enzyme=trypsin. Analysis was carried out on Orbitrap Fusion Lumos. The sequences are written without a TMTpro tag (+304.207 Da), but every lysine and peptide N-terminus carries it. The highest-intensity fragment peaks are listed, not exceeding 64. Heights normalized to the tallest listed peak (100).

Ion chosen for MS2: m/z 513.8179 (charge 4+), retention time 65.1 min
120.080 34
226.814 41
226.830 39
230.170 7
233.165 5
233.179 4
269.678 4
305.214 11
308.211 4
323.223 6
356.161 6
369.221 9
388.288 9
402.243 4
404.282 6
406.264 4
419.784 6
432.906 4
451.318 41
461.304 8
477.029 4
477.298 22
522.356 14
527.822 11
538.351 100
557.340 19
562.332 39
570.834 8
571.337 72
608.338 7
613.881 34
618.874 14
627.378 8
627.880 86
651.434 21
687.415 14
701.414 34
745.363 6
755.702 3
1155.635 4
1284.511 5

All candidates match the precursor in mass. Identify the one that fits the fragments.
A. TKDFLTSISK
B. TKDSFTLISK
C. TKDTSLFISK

Chosen: C (TKDTSLFISK). Match counts for b and y ions: 8 for A, 8 for B and 11 for C.

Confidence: 99%
Peak labels: 120.080 = imm(F) | 269.678 = y2^2+ | 305.214 = cleaved tag | 406.264 = b1 | 419.784 = b2^2+ | 451.318 = y1 | 477.298 = b3^2+ | 527.822 = b4^2+ | 538.351 = y2 | 562.332 = b5-18^2+ | 571.337 = b5^2+ | 618.874 = b6-18^2+ | 627.880 = b6^2+ | 651.434 = y3 | 701.414 = b7^2+